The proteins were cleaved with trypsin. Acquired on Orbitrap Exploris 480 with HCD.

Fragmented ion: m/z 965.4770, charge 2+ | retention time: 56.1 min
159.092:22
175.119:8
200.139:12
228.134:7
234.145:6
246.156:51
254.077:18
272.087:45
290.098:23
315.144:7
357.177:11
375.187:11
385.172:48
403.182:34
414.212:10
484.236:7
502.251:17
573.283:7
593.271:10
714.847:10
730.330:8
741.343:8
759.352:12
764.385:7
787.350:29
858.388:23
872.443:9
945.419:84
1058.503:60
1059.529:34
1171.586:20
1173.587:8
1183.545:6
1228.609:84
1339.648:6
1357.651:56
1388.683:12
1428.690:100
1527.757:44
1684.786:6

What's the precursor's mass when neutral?
Neutral mass: 1928.939 Da; formula: (m/z − 1.00728) × 2.

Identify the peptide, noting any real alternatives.
* DSSIVAEGLISAGHTMDAR	strong

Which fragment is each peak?
y_1 175.119
y_2 246.156
y_5 593.271
y_6 730.330
y_7 787.350
y_8 858.388
y_9 945.419
y_10 1058.503
y_11 1171.586
y_12 1228.609
y_13 1357.651
y_14 1428.690
y_14^2 714.847
y_15 1527.757
y_15^2 764.385
b_3 290.098
b_4 403.182
b_5 502.251
b_6 573.283
b_8 759.352
b_9 872.443
b_17 1684.786
y_13-H2O 1339.648
b_3-H2O 272.087
b_4-H2O 385.172
b_5-H2O 484.236
b_8-H2O 741.343
a_4 375.187
int VAEG 357.177

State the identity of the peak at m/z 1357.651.
Assignment for m/z 1357.651: y_13, i.e. the last 13 residues (EGLISAGHTMDAR), charge 1+.

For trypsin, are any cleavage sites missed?
None.